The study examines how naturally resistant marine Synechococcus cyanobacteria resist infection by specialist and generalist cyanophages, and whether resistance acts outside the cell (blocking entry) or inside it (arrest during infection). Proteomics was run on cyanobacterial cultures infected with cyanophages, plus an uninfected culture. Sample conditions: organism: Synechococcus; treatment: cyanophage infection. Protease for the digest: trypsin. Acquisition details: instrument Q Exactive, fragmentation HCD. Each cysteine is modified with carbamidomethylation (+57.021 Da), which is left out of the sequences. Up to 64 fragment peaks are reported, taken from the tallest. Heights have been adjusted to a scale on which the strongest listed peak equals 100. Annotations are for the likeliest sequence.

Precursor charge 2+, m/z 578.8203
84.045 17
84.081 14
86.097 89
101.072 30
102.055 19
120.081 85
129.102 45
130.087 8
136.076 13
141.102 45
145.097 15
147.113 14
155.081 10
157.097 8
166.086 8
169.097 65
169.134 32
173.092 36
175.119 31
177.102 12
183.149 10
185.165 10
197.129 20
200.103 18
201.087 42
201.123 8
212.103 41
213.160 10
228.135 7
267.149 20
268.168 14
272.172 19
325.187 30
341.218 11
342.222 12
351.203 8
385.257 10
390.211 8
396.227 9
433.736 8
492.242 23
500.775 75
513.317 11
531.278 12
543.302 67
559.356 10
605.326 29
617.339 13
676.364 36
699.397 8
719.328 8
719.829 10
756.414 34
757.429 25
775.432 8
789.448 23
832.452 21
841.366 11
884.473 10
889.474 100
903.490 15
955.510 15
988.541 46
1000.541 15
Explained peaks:
imm L/I 86.097
y9 2+ 500.775
a2 129.102
y6 676.364
y1 175.119
internal-PNL 325.187
y5 605.326
y7 789.448
y4 492.242
imm E 102.055
imm E-H2O 84.045
y8 903.490
y9 1000.541
internal-PNLA 396.227
b2 157.097
Suggested sequence: GVPNLALTSER
How sure: firm, 99%
PTMs: none
Chemical formula: C49H85N15O17
Backbone bonds with an ion: 7 of 10
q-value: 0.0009
Neutral mass: 1155.626 Da